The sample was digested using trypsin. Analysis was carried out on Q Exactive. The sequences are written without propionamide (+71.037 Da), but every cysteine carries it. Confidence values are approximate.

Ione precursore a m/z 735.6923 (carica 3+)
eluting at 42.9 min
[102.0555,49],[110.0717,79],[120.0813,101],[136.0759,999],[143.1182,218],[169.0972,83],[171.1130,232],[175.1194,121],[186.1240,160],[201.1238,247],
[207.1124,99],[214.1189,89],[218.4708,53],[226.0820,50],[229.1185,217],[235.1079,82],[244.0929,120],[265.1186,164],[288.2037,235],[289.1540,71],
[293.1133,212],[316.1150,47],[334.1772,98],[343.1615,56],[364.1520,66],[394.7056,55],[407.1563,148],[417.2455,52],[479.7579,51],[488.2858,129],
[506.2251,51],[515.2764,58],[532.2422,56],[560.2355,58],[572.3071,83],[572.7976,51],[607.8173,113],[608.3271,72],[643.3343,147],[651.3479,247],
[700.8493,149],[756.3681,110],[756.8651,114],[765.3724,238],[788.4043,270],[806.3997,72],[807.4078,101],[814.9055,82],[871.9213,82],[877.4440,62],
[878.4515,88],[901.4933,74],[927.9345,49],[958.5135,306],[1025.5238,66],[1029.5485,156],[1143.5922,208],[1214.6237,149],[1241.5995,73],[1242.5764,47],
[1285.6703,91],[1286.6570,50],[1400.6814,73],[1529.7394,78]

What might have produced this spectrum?
VAYENVEDAANAGLHYAELR
ID confidence: 99%

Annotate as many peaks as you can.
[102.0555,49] immonium E,[110.0717,79] immonium H,[120.0813,101] unknown,[136.0759,999] immonium Y,[143.1182,218] a2+,[169.0972,83] unknown,[171.1130,232] b2+,[175.1194,121] y1+,[186.1240,160] int NV-CO,[201.1238,247] int VE-CO,
[207.1124,99] int AY-CO,[214.1189,89] int NV,[218.4708,53] unknown,[226.0820,50] int EN-H2O,[229.1185,217] int VE,[235.1079,82] int AY,[244.0929,120] int EN,[265.1186,164] int YE-CO,[288.2037,235] y2+,[289.1540,71] unknown,
[293.1133,212] int YE,[316.1150,47] int EDA,[334.1772,98] b3+,[343.1615,56] int ENV,[364.1520,66] int AYE,[394.7056,55] y6++,[407.1563,148] int YEN,[417.2455,52] y3+,[479.7579,51] y8++,[488.2858,129] y4+,
[506.2251,51] int YENV,[515.2764,58] y9++,[532.2422,56] unknown,[560.2355,58] b5-NH3+,[572.3071,83] y10++,[572.7976,51] unknown,[607.8173,113] y11++,[608.3271,72] unknown,[643.3343,147] y12++,[651.3479,247] y5+,
[700.8493,149] y13++,[756.3681,110] y14-H2O++,[756.8651,114] y14-NH3++,[765.3724,238] y14++,[788.4043,270] y6+,[806.3997,72] y15-NH3++,[807.4078,101] unknown,[814.9055,82] y15++,[871.9213,82] y16++,[877.4440,62] unknown,
[878.4515,88] unknown,[901.4933,74] y7+,[927.9345,49] y17-NH3++,[958.5135,306] y8+,[1025.5238,66] unknown,[1029.5485,156] y9+,[1143.5922,208] y10+,[1214.6237,149] y11+,[1241.5995,73] unknown,[1242.5764,47] unknown,
[1285.6703,91] y12+,[1286.6570,50] unknown,[1400.6814,73] y13+,[1529.7394,78] y14+

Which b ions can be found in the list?
b2 and b3.

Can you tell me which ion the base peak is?
The ion at m/z 136.0759 is immonium Y, corresponding to the immonium ion of tyrosine.

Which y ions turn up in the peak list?
y1, y2, y3, y4, y5, y6, y7, y8, y9, y10, y11, y12, y13, y14, y15 and y16.